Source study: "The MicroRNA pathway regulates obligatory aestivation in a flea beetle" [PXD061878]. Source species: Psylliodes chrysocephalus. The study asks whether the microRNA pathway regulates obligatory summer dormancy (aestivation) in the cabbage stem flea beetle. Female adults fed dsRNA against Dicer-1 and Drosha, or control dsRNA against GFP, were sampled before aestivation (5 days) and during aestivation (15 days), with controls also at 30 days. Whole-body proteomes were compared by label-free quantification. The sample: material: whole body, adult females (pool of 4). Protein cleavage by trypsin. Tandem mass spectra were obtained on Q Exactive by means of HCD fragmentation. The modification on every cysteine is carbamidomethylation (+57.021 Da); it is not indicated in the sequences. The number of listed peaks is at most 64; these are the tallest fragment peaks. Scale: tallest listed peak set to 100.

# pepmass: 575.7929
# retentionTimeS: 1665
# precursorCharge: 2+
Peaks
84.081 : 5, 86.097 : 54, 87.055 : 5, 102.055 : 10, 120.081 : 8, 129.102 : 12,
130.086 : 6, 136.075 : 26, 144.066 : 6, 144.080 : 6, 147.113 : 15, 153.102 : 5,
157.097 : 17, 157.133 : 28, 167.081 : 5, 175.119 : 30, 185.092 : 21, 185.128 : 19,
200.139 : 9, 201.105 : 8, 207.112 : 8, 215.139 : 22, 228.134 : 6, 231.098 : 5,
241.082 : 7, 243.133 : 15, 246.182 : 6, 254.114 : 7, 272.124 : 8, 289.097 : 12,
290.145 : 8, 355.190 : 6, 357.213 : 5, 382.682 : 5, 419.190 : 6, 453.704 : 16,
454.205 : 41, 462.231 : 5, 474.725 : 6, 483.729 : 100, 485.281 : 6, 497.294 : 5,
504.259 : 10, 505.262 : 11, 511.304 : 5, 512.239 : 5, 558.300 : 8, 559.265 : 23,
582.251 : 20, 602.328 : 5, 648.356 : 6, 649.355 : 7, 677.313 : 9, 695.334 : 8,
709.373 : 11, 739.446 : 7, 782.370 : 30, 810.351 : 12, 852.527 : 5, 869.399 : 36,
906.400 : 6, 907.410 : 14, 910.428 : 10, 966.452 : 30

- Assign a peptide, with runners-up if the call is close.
  1. LAPSSLYEDR (confidence 0.99)

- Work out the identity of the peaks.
  175.12	y1
290.15	y2
419.19	y3
582.25	y4
695.33	y5
782.37	y6
869.40	y7
966.45	y8
483.73	y8++
185.13	b2
382.68	y6-H2O++
474.73	y8-H2O++
157.13	a2
157.10	PS-CO internal
167.08	PS-H2O internal
185.09	PS internal
254.11	PSS-H2O internal
272.12	PSS internal
677.31	PSSLYE internal
86.10	imm. L/I
102.06	imm. E
136.08	imm. Y
Probably mixed in: RVDAILAIYPDGHKR, 3+, precursor 575.33. Ions: y4 497.29, y6 709.37, b7 739.45, b8 852.53